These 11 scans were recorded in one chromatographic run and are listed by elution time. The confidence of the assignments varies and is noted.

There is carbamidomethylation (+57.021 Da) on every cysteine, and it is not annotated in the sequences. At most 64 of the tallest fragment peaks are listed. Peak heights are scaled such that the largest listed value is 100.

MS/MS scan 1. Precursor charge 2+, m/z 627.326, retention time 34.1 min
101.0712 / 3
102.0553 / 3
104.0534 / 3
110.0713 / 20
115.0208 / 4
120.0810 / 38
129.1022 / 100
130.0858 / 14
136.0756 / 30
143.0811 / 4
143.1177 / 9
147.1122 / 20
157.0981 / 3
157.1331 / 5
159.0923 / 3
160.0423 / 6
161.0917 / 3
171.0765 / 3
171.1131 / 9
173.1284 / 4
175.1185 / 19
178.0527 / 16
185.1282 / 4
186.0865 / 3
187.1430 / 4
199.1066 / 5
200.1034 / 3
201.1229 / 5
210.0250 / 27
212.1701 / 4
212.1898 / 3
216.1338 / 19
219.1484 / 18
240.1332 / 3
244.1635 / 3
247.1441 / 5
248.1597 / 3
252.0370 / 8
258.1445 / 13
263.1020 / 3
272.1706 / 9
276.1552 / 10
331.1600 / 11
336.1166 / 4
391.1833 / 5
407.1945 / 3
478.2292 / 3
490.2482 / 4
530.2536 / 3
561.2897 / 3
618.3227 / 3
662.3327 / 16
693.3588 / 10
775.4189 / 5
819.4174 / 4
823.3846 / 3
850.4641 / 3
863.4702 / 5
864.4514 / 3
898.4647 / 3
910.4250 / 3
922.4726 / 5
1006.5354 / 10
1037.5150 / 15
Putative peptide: SKDFITAVDEK selected as M+1
Reliability: 99%
Observed mass: 1252.637 Da (M+1 peak)
Peak identities:
  147.1122 y1
  276.1552 y2
  391.1833 y3
  490.2482 y4
  561.2897 y5
  662.3327 y6
  775.4189 y7
  922.4726 y8
  1037.5150 y9
  216.1338 b2
  331.1600 b3
  478.2292 b4
  129.1022 y1-18
  130.0858 y1-17
  258.1445 y2-18
  199.1066 b2-17
  102.0553 immonium E
  120.0810 immonium F

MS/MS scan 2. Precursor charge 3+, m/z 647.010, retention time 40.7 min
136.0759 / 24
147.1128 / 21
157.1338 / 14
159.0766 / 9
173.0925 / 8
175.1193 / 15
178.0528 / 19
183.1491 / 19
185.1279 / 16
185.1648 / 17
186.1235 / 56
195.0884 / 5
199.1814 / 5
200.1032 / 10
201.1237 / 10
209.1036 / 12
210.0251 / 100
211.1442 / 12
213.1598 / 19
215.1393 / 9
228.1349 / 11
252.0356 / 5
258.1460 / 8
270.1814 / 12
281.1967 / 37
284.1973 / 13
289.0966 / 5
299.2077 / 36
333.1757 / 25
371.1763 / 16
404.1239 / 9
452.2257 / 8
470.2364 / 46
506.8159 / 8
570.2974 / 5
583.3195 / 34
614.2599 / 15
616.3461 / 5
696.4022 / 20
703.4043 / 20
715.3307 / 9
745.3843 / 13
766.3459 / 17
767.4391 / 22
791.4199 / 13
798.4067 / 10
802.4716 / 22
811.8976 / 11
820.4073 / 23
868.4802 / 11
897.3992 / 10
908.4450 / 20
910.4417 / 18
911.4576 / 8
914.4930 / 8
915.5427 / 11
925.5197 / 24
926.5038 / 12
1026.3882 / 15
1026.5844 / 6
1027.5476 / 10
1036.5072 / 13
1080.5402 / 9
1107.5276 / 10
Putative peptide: GKLPLCQDTGTAIIHGEK selected as M+1
Reliability: 99%
Observed mass: 1938.008 Da (M+1 peak)
Peak identities:
  147.1128 y1
  333.1757 y3
  470.2364 y4
  583.3195 y5
  696.4022 y6
  767.4391 y7
  868.4802 y8
  820.4073 y15(2+)
  186.1235 b2
  299.2077 b3
  258.1460 y2-18
  452.2257 y4-18
  811.8976 y15-17(2+)
  281.1967 b3-18
  371.1763 internal-PLC
  404.1239 internal-CQD
  614.2599 internal-PLCQD

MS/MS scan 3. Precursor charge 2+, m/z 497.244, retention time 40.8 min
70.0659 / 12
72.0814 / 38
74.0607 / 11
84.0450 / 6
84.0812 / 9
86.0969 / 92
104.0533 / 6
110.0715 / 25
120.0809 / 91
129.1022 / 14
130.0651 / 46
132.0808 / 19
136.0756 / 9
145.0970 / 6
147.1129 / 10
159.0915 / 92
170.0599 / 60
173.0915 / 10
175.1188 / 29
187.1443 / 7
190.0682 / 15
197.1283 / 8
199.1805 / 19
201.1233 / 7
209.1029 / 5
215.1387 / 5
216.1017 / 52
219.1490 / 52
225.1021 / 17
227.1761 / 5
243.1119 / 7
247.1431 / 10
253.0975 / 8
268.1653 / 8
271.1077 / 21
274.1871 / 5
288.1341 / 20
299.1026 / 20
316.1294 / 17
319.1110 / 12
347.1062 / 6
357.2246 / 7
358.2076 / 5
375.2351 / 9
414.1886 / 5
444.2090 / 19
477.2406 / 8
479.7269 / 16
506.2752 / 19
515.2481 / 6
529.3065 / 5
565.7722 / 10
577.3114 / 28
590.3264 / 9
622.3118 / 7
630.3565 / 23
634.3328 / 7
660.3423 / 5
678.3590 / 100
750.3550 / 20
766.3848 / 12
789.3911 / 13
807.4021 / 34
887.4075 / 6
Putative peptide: no reliable match
Observed mass: 992.473 Da

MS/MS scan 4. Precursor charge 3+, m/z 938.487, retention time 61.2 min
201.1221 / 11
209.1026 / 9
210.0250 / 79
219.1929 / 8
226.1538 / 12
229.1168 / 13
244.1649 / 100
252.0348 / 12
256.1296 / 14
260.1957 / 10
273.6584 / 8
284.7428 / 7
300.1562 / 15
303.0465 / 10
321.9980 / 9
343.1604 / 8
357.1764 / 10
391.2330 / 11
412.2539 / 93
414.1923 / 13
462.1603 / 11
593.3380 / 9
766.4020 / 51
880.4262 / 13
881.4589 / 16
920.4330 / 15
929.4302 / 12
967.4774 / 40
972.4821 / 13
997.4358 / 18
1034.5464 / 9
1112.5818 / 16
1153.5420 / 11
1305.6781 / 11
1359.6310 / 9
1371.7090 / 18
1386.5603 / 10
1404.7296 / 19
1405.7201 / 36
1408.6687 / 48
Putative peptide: AIDAGVDAIHKVDVPASWSNPAADPAPK selected as M+1
Reliability: 90%
Observed mass: 2812.439 Da (M+1 peak)
Peak identities:
  244.1649 y2
  412.2539 y4
  766.4020 y8
  967.4774 y10
  1153.5420 y11
  1408.6687 y14
  300.1562 b3
  1305.6781 b13
  1404.7296 b14
  226.1538 y2-18
  201.1221 internal-ID-28
  229.1168 internal-ID
  256.1296 internal-PAS
  343.1604 internal-DAGV
  357.1764 internal-IDAG

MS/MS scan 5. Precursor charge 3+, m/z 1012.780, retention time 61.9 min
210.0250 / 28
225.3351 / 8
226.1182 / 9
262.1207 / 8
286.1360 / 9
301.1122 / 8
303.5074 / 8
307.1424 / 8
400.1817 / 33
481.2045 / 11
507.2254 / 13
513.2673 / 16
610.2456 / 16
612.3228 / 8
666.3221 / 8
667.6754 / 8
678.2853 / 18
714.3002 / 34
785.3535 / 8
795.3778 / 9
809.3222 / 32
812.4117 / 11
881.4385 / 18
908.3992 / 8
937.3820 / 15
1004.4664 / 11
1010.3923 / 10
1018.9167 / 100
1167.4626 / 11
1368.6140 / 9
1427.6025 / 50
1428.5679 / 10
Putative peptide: NADVLVAESTPPGNDEPYTEQMGNCGE[+14.0157]K
Reliability: 40%
Observed mass: 3035.318 Da
Peak identities:
  507.2254 y4
  678.2853 y6
  809.3222 y7
  937.3820 y8
  1167.4626 y10
  1427.6025 y12
  714.3002 y12(2+)
  1018.9167 y18(2+)
  1368.6140 y25(2+)
  301.1122 b3
  400.1817 b4
  513.2673 b5
  812.4117 b8
  1010.3923 y18-17(2+)
  795.3778 b8-17
  881.4385 b9-18
  481.2045 internal-PPGND
  610.2456 internal-PPGNDE

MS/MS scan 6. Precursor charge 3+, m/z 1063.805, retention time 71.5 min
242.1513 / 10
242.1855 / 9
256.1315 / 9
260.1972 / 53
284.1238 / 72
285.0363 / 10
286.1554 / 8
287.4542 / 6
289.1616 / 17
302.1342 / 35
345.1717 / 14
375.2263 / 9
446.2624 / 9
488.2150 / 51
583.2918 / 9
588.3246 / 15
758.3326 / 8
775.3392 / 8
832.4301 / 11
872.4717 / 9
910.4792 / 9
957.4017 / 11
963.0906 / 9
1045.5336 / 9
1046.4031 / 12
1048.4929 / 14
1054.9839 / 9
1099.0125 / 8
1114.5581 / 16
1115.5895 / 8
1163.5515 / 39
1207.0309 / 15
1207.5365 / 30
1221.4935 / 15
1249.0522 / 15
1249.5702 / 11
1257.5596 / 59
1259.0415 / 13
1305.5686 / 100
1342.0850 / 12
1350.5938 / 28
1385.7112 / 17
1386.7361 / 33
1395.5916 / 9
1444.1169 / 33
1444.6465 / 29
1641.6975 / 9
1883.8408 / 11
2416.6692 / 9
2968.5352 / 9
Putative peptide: DSVWWTSEEYKNDNKPCSEEAWADLK selected as M+2
Reliability: 90%
Observed mass: 3188.393 Da (M+2 peak)
Peak identities:
  260.1972 y2
  375.2263 y3
  446.2624 y4
  832.4301 y7
  1048.4929 y9
  1305.5686 y11
  1099.0125 y18(2+)
  1207.0309 y20(2+)
  1257.5596 y21(2+)
  1350.5938 y22(2+)
  302.1342 b3
  488.2150 b4
  775.3392 b6
  242.1855 y2-18
  1249.0522 y21-17(2+)
  1342.0850 y22-17(2+)
  284.1238 b3-18
  286.1554 internal-VW
  1207.5365 y20(2+)+i

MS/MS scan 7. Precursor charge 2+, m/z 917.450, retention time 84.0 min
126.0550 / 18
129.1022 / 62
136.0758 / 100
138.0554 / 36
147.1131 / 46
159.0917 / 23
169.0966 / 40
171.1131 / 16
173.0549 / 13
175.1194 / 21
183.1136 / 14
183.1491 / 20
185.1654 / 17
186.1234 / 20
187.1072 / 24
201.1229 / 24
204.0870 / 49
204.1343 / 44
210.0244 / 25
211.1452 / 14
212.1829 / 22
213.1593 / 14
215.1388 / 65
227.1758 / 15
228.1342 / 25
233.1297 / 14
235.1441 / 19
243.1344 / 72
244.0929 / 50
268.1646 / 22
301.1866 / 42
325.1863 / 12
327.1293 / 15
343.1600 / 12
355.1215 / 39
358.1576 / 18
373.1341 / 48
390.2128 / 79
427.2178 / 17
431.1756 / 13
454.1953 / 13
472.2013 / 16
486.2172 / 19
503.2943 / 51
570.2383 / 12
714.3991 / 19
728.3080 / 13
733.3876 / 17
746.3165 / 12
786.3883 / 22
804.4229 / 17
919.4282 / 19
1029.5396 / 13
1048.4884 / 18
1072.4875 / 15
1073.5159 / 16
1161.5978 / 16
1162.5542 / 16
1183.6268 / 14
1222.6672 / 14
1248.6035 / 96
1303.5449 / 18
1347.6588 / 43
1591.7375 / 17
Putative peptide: IEDGAVSLEDATEIWGK selected as M+1
Reliability: 99%
Observed mass: 1832.885 Da (M+1 peak)
Peak identities:
  147.1131 y1
  204.1343 y2
  390.2128 y3
  503.2943 y4
  733.3876 y6
  804.4229 y7
  1048.4884 y9
  1161.5978 y10
  1248.6035 y11
  1347.6588 y12
  243.1344 b2
  358.1576 b3
  486.2172 b5
  129.1022 y1-18
  186.1234 y2-18
  187.1072 y2-17
  215.1388 a2
  228.1342 internal-GAV
  244.0929 internal-DGA
  343.1600 internal-DGAV
  373.1341 internal-EDGA
  159.0917 immonium W

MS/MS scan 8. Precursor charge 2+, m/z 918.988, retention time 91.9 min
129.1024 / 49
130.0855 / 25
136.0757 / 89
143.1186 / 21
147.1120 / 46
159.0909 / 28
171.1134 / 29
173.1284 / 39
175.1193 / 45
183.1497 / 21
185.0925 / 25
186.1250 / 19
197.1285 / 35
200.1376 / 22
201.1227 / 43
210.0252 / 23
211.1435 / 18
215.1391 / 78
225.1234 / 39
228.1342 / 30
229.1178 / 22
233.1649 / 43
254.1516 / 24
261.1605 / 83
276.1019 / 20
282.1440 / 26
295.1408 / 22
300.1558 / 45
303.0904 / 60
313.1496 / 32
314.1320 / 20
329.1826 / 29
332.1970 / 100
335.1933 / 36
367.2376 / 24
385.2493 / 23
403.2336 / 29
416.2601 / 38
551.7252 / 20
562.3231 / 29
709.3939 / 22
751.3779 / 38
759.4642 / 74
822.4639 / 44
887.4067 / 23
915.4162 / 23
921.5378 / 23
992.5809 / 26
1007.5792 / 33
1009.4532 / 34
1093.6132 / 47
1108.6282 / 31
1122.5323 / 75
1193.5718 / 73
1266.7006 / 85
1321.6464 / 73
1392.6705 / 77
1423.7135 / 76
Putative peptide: ELGLN[+0.9840]SETAVLFNITSK
Reliability: 50%
Alternative assignments: ELGLNSETAVLFNITSK selected as M+1 (prob. 40%)
Either deamidation, or the instrument picked a heavier isotope.
Observed mass: 1835.961 Da
Peak identities for the leading candidate:
  147.1120 y1
  335.1933 y3
  562.3231 y5
  709.3939 y6
  822.4639 y7
  921.5378 y8
  992.5809 y9
  1093.6132 y10
  300.1558 b3
  129.1024 y1-18
  130.0855 y1-17
  225.1234 b2-18
  282.1440 b3-18
  215.1391 a2
  329.1826 internal-NIT

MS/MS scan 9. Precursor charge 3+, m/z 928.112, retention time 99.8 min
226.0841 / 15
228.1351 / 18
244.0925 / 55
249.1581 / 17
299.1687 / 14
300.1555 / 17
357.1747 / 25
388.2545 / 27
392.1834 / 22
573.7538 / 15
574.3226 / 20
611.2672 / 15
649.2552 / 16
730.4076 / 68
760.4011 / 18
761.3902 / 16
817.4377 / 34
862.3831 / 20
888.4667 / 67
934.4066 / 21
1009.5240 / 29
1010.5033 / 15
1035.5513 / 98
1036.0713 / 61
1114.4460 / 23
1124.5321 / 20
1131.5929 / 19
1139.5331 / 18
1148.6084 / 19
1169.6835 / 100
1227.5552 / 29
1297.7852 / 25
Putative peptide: SDESYKEQFIQDYLFASGVADGALK selected as M+1
Reliability: 80%
Alternative assignments: SDESYKEQFIQ[+0.9840]DYLFASGVADGALK (prob. 10%)
Either deamidation, or the instrument picked a heavier isotope.
Observed mass: 2781.314 Da (M+1 peak)
Peak identities for the leading candidate:
  388.2545 y4
  574.3226 y6
  730.4076 y8
  817.4377 y9
  888.4667 y10
  1035.5513 y11
  1148.6084 y12
  1227.5552 b10
  1131.5929 y12-17
  228.1351 internal-GVA
  244.0925 internal-ADG
  357.1747 internal-IQD
  392.1834 internal-DYL

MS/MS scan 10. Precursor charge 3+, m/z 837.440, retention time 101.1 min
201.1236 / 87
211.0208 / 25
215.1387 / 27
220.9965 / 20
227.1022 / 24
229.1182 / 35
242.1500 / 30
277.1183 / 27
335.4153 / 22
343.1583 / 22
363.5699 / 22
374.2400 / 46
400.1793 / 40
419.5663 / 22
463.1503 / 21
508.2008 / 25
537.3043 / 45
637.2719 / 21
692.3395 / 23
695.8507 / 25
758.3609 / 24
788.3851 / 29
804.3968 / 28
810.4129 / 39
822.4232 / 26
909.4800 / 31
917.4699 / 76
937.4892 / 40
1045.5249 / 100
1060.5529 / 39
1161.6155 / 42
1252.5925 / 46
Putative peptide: FEGNKDLIQIVGEEVDSVYLNK selected as M+1
Reliability: 90%
Observed mass: 2509.298 Da (M+1 peak)
Peak identities:
  374.2400 y3
  537.3043 y4
  937.4892 y8
  1252.5925 y11
  277.1183 b2
  804.3968 b7
  917.4699 b8
  1045.5249 b9
  788.3851 y14-17(2+)

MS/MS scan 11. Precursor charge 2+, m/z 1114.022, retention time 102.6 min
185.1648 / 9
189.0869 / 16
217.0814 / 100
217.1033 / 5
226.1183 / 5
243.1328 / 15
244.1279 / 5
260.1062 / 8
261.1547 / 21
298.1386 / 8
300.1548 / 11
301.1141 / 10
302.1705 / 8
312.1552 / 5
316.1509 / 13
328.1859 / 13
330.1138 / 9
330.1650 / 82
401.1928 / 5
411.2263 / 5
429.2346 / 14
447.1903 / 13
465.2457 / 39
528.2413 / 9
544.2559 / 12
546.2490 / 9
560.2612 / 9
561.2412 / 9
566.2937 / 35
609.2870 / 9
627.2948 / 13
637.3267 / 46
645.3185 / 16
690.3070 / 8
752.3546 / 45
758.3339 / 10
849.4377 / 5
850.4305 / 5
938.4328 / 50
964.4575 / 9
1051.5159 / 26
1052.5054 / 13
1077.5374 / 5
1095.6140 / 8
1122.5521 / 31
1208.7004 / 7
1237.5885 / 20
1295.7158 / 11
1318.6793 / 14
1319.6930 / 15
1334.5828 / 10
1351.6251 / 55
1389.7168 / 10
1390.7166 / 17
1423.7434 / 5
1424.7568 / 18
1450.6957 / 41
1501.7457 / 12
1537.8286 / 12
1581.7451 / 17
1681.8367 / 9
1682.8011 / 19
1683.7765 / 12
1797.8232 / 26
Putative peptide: SELVDTMVNDALWDATGFNK selected as M+1
Reliability: 99%
Observed mass: 2226.029 Da (M+1 peak)
Peak identities:
  261.1547 y2
  465.2457 y4
  566.2937 y5
  637.3267 y6
  752.3546 y7
  938.4328 y8
  1051.5159 y9
  1122.5521 y10
  1237.5885 y11
  1351.6251 y12
  1450.6957 y13
  1581.7451 y14
  1682.8011 y15
  1797.8232 y16
  217.0814 b2
  330.1650 b3
  429.2346 b4
  544.2559 b5
  645.3185 b6
  244.1279 y2-17
  1334.5828 y12-17
  312.1552 b3-18
  411.2263 b4-18
  627.2948 b6-18
  758.3339 b7-18
  189.0869 a2
  302.1705 a3
  243.1328 internal-EL
  298.1386 internal-VDT-18
  300.1548 internal-DAL
  301.1141 internal-NDA
  316.1509 internal-VDT
  328.1859 internal-LVD
  447.1903 internal-VDTM

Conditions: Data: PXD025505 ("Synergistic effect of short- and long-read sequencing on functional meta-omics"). The study compares short-read, long-read and hybrid metagenomic assemblies for gene and protein prediction. For one human fecal sample from a healthy volunteer, metatranscriptomic and metaproteomic data were used to check the metagenome-based protein predictions. The single metaproteomic run is searched against the predicted protein databases. Experimental condition: organism: human gut metagenome; material: feces; clinical group: healthy; extract: protein fraction from sequential DNA/RNA/protein extraction, in-gel tryptic digest. The digestion used trypsin. Instrument used: Q Exactive HF.